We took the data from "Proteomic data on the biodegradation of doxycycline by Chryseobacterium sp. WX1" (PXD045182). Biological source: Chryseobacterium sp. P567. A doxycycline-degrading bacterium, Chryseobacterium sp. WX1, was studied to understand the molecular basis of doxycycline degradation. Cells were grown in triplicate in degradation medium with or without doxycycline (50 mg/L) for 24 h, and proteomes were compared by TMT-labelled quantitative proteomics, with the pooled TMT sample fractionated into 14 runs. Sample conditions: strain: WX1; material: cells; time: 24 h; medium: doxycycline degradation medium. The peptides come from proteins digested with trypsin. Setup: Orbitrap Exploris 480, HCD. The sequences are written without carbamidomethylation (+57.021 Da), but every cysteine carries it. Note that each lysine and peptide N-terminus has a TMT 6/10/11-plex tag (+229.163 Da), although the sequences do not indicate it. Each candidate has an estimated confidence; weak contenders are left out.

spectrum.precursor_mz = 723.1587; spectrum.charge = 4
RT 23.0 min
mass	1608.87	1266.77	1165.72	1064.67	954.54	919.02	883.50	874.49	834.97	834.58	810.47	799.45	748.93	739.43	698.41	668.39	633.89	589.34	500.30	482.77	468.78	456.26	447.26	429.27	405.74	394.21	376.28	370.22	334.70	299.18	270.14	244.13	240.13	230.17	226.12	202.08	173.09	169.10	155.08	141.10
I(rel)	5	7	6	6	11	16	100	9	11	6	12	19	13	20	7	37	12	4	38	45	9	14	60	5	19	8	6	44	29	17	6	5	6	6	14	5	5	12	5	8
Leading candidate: GAAAPAAATAAAPATTETTTETKK (near certain, 99%)
Modified residues: only the fixed ones
Explained intensity: 62%
Backbone bonds with an ion: 17 of 23
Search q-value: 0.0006
From protein: Cytochrome c (EU348_18240, A0A411DRL5)
Location: 206-229
Fragment matches: 141.10 (internal-AP-28), 155.08 (internal-AT-18), 169.10 (internal-AP), 173.09 (internal-AT), 226.12 (internal-AAT-18), 230.17 (whole tag), 240.13 (internal-AAP), 244.13 (internal-AAT), 270.14 (internal-PAT), 376.28 (y1), 429.27 (b3), 500.30 (b4), 589.34 (y12^3), 633.89 (y7^2), 668.39 (b6), 698.41 (y8^2), 739.43 (b7), 748.93 (y9^2), 799.45 (y10^2), 810.47 (b8), 834.58 (y3), 834.97 (y11^2), 874.49 (y12-18^2), 883.50 (y12^2), 919.02 (y13^2), 954.54 (y14^2), 1064.67 (y5), 1165.72 (y6), 1266.77 (y7)